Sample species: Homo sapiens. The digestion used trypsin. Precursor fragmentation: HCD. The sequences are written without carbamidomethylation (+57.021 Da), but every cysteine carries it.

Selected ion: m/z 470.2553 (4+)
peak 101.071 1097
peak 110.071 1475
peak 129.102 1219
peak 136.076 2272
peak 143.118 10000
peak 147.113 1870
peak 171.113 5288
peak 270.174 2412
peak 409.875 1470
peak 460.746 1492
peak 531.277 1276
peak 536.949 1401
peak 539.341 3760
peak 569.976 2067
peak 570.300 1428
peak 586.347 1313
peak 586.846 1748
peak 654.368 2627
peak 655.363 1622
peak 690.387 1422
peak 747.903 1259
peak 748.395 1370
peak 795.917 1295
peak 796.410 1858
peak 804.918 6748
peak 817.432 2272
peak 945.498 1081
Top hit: VAVNDAHLLQYN[Deamidated]HRVK (0.99)
Modified residues: deamidation on N12
Molecular formula: C83H132N26O24
Error: +0.7 ppm
Matched intensity: 81%
Bonds covered: 9 of 15
Taxon: Homo sapiens
Precursor neutral mass: 1876.992 Da
Order not shown by the fragments: V1-A2, A6-L9, H13-V15
Peak labels:
peak 101.071 1097 <Imm-Q>
peak 110.071 1475 <Imm-H>
peak 129.102 1219 <y1-H2O>
peak 136.076 2272 <Imm-Y>
peak 143.118 10000 <a2>
peak 147.113 1870 <y1>
peak 171.113 5288 <b2>
peak 270.174 2412 <y4²⁺>
peak 409.875 1470 <?>
peak 460.746 1492 <?>
peak 531.277 1276 <?>
peak 536.949 1401 <y13³⁺>
peak 539.341 3760 <y4>
peak 569.976 2067 <y14³⁺>
peak 570.300 1428 <?>
peak 586.347 1313 <?>
peak 586.846 1748 <?>
peak 654.368 2627 <y5>
peak 655.363 1622 <?>
peak 690.387 1422 <y11²⁺>
peak 747.903 1259 <y12²⁺>
peak 748.395 1370 <?>
peak 795.917 1295 <y13-H2O²⁺>
peak 796.410 1858 <y13-NH3²⁺>
peak 804.918 6748 <y13²⁺>
peak 817.432 2272 <y6>
peak 945.498 1081 <y7>